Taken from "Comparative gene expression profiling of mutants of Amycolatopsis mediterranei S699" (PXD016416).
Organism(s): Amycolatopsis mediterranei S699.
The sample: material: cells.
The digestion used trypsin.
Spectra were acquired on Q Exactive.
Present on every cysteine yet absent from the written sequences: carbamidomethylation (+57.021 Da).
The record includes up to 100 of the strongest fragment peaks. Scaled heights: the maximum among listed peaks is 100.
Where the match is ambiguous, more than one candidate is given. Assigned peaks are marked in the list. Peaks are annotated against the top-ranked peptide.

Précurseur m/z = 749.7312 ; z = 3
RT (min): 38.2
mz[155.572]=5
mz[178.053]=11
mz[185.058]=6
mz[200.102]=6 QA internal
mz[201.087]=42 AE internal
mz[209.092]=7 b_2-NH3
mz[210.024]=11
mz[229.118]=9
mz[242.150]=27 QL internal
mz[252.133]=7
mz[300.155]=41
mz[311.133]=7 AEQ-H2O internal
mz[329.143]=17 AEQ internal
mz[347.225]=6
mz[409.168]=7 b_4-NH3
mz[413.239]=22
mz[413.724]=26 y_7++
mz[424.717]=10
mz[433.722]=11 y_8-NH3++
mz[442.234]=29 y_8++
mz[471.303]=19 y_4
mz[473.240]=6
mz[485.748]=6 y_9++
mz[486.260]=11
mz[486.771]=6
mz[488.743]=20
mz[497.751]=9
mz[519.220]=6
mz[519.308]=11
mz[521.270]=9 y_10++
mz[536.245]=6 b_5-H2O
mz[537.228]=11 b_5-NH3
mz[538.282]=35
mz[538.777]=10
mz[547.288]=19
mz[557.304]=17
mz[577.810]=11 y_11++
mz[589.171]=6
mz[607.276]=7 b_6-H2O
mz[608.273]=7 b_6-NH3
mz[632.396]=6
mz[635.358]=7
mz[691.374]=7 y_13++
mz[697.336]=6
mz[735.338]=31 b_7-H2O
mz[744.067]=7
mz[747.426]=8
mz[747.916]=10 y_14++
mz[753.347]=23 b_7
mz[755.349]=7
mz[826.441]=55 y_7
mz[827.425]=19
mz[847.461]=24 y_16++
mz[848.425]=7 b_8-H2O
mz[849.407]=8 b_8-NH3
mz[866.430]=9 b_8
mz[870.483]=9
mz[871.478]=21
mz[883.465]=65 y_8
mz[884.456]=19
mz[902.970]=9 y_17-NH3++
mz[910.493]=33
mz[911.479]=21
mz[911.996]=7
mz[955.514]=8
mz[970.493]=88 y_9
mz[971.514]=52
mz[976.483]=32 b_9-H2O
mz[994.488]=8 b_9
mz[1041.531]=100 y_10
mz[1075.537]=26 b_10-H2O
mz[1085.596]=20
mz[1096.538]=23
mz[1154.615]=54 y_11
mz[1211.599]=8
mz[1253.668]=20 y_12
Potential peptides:
#1 QPAEQAQLQVLASGPEEARPK 99%
Modifications: none
Formula: C96H159N29O33
Mass error: +2.8 ppm
Source protein: 3-hydroxyisobutyrate dehydrogenase (RAM_13780, A0A9R0U7Y8)
Taxon: Amycolatopsis mediterranei